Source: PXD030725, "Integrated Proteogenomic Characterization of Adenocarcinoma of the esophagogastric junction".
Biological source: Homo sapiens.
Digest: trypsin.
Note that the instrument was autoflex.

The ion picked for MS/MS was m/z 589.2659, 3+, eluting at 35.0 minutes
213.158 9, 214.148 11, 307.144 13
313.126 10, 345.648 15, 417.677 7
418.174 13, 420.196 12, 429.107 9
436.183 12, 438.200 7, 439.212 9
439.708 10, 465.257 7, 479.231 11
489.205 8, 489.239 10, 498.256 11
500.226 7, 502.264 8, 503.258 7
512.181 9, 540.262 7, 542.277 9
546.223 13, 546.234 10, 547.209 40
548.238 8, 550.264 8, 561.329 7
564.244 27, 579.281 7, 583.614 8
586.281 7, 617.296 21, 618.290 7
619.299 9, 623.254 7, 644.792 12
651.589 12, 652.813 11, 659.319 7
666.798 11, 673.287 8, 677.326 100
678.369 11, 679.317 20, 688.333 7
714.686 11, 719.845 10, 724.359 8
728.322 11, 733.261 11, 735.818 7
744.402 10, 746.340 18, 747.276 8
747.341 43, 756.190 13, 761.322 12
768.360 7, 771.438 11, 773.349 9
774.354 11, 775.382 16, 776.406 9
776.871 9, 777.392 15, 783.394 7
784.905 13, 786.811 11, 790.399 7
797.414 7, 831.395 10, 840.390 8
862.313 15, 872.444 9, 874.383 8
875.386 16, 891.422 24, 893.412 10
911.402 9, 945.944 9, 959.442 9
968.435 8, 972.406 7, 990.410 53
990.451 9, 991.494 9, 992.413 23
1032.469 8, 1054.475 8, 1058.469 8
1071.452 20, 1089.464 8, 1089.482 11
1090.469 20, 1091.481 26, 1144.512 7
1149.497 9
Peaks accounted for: 307.144 (y2); 418.174 (y3-H2O); 436.183 (y3); 438.200 (b7(2+)); 489.205 (int. ELMD); 502.264 (b4); 546.234 (y4-H2O); 547.209 (y4-NH3); 564.244 (y4); 617.296 (b5); 659.319 (y5-H2O); 677.326 (y5); 728.322 (b6-H2O); 746.340 (b6); 776.406 (y6); 874.383 (y7-NH3); 875.386 (b7); 891.422 (y7); 972.406 (b8-H2O); 990.410 (b8); 1071.452 (b9-H2O); 1089.482 (b9); 1149.497 (y9)
Rank 1: KELMDEEDVLQEC(+57.02)K [confident, 99%]
Elemental formula: C72H120N18O29S2
Mass error: -8.6 ppm
Matched intensity: 36%
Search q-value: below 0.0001
Species: Homo sapiens
Neutral mass: 1764.776 Da
Termini: one end was not made by the enzyme
Order not fixed by the main ion series: K1-M4, C13-K14